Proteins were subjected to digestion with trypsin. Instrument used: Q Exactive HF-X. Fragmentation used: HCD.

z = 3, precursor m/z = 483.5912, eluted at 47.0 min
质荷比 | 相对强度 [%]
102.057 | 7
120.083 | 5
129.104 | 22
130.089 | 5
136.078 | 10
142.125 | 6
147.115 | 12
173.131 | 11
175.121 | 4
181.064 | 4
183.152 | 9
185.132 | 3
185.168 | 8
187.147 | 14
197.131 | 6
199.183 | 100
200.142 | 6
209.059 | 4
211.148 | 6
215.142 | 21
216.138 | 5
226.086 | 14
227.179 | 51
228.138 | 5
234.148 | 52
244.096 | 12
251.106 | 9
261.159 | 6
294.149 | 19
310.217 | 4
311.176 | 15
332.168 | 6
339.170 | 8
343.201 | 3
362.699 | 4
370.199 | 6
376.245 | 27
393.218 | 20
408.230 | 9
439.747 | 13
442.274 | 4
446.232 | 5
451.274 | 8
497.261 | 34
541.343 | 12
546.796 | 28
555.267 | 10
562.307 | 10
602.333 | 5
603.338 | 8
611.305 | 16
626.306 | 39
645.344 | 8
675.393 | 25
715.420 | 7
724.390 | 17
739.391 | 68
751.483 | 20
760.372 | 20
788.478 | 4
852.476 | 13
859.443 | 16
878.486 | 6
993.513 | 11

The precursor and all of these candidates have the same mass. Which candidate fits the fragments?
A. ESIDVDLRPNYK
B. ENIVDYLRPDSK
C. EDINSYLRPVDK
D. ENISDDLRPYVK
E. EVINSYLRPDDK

(B)
b and y ions matched: 1 for A, 12 for B, 1 for C, 4 for D and 3 for E.

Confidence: secure
Fragment assignments:
147.12,y1
234.15,y2
446.23,y4
602.33,y5
715.42,y6
878.49,y7
439.75,y7 2+
993.51,y8
497.26,y8 2+
546.80,y9 2+
603.34,y10 2+
244.10,b2
129.10,y1-H2O
130.09,y1-NH3
216.14,y2-H2O
226.09,b2-H2O
339.17,b3-H2O
102.06,a1
136.08,imm Y
Likely also present: LLIAM[+15.9949]FNK (2+, m/z 483.28): b2 227.18, y2 261.16, y3 408.23, y4 555.27, y5 626.31, y6 739.39, y7 852.48